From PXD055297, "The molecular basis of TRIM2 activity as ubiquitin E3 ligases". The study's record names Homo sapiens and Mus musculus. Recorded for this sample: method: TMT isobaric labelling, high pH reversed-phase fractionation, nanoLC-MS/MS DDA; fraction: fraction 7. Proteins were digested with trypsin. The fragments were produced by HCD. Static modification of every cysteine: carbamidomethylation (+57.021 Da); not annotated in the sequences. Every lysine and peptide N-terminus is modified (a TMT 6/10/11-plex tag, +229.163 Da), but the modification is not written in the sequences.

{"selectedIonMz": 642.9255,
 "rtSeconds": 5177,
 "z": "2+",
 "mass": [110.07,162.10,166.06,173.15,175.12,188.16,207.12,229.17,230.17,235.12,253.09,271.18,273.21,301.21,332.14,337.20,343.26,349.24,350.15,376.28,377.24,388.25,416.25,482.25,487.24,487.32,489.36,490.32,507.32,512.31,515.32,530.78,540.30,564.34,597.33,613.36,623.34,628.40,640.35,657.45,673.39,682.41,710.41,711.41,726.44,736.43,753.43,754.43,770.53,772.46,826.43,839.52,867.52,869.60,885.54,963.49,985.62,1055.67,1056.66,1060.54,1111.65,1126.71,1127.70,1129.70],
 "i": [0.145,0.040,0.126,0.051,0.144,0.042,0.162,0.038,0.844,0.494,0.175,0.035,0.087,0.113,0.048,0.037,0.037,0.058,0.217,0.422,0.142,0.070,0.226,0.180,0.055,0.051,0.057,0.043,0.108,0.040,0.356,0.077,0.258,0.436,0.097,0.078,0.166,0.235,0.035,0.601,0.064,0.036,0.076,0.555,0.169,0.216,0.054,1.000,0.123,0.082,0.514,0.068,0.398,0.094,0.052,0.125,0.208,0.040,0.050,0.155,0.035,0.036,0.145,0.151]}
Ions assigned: y1 = 376.28, y2 = 489.36, y4 = 657.45, y5 = 770.53, y6 = 869.60, b1 = 416.25, b2 = 515.32, b3 = 628.40, a1 = 388.25, a2 = 487.32, intact tag = 230.17
Candidates, best first:
- WVIPALK | high, 95%
Precursor mass error: -0.5 ppm
Explained intensity: 28%
Bonds covered: 5 of 6
Residues the ladder does not order: P4-A5